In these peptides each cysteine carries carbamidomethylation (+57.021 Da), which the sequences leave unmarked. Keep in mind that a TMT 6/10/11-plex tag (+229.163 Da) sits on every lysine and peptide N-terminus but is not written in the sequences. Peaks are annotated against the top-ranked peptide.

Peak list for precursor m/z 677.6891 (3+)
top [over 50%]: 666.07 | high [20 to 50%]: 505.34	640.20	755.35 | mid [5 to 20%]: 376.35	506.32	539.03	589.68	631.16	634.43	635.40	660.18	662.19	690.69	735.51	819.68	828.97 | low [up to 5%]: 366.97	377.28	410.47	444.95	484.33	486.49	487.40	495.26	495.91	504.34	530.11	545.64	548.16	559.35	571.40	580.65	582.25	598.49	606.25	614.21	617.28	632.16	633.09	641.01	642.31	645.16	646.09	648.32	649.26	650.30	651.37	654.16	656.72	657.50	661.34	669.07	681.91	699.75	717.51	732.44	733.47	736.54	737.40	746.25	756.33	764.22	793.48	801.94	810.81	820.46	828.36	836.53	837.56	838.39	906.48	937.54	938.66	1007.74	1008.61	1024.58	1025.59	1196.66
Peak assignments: 376.35 -> y1 +K; 505.34 -> y2 +E; 634.43 -> y3 +E; 735.51 -> y4 +T; 836.53 -> y5 +T; 937.54 -> y6 +T; 732.44 -> b6; 504.34 -> b9++ +SST; 589.68 -> b11-H2O++; 640.20 -> b12-H2O++; 690.69 -> b13-H2O++; 755.35 -> b14-H2O++ or b14-NH3++; 377.28 -> y1 isotope; 506.32 -> y2 isotope; 736.54 -> y4 isotope
Candidates:
1) TSTAAASSTSTTTEEK (confidence 99%)
Mods: only the fixed ones | Formula: C77[13C]8H145N19[15N]2O35 | Calculated mass: 2030.0421 Da | Error: +1.7 ppm | Explained intensity: 36% | Cleavages seen: 8 of 15 | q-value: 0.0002 | Species: Homo sapiens

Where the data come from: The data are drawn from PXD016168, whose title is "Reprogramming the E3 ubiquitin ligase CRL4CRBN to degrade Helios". The sample was obtained from Homo sapiens. Experimental condition: run type: fraction series; strain: Jurkat; material: cells; health: T-cell acute lymphoblastic leukemia cell line; time: 4 hours; tmt channels: vehicle (DMSO) x3, ALV1 1 µM, ALV2 1 µM; fraction: 20. Peptides were produced with trypsin as the protease. Which instrument and fragmentation? Orbitrap Fusion Lumos and CID. Fragment masses are of low resolution, good to about 0.5 m/z.